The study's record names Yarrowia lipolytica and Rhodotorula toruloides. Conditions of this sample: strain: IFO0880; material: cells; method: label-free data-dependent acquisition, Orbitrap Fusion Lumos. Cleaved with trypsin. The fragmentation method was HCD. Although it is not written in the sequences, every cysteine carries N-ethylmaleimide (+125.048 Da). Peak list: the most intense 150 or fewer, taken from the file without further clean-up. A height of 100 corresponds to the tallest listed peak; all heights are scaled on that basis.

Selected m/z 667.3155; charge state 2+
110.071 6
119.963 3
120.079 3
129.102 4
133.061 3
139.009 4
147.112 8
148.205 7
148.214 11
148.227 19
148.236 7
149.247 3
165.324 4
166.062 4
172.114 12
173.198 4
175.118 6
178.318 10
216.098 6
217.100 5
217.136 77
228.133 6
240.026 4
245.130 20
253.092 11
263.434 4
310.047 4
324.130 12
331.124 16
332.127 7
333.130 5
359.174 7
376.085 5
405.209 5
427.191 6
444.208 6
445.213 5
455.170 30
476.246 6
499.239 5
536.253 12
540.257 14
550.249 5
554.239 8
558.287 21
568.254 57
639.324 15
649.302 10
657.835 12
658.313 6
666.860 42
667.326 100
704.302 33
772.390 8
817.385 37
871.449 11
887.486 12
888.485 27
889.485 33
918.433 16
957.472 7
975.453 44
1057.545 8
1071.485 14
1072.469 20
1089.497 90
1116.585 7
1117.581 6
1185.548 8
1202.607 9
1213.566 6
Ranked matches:
- MLNGTLCATER, firm
Modifications: only the fixed ones | Chemical formula: C54H92N16O19S2 | Matched intensity: 37% | Bond coverage: 8 of 10 | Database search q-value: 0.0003 | Peptide ends: one end was not made by the enzyme
Explained peaks: 175.118 is y1, 217.136 is a2, 228.133 is internal-LN, 245.130 is b2, 359.174 is b3, 405.209 is y3, 476.246 is y4, 658.313 is prec-H2O²⁺, 704.302 is y5, 817.385 is y6, 918.433 is y7, 975.453 is y8, 1071.485 is y9-H2O, 1072.469 is y9-NH3, 1089.497 is y9, 1185.548 is y10-NH3